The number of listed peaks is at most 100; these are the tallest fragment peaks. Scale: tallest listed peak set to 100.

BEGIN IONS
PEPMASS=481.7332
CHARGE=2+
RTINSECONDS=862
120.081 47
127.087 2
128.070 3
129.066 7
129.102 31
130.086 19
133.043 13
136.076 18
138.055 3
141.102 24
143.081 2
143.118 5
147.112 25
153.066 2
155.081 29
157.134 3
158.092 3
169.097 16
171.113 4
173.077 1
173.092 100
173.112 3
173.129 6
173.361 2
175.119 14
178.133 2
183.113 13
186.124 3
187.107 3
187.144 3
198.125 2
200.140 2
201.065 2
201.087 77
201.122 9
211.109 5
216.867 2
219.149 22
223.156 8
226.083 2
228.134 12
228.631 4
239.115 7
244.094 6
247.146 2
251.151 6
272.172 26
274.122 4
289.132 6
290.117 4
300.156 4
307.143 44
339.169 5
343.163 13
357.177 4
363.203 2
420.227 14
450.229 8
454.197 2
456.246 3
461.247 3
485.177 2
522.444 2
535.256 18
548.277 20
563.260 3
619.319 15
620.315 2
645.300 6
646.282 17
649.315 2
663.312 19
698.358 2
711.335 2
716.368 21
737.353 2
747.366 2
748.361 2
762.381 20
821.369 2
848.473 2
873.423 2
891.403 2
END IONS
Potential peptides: {"AEVQDIC(cam)K": "99%"}
Chemical formula: C39H67N11O15S
Calculated monoisotopic mass: 961.4539 Da
Precursor error: -2.1 ppm
Bonds covered: 6 of 7
Residues whose order the peaks leave open: A1-E2
Annotation:
| m/z | ion |
|---|---|
| 129.102 | y1-H2O |
| 130.086 | y1-NH3 |
| 133.043 | imm C(cam) |
| 147.112 | y1 |
| 173.092 | a2 |
| 200.140 | internal VQ-CO |
| 201.087 | b2 |
| 228.134 | internal VQ |
| 244.094 | internal QD |
| 274.122 | internal IC(cam) |
| 289.132 | y2-H2O |
| 290.117 | y2-NH3 |
| 300.156 | b3 |
| 307.143 | y2 |
| 339.169 | internal EVQ-H2O |
| 343.163 | internal VQD |
| 357.177 | internal EVQ |
| 420.227 | y3 |
| 456.246 | internal VQDI |
| 535.256 | y4 |
| 645.300 | y5-H2O |
| 646.282 | y5-NH3 |
| 663.312 | y5 |
| 762.381 | y6 |
Likely also present: FVPASGAASR, 2+, precursor 481.76. Ions: y1 175.119, b2 247.146, y5 461.247, y6 548.277, y7 619.319, y8 716.368

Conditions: The proteins underwent trypsin digestion. Data were collected with HCD fragmentation on Q Exactive HF.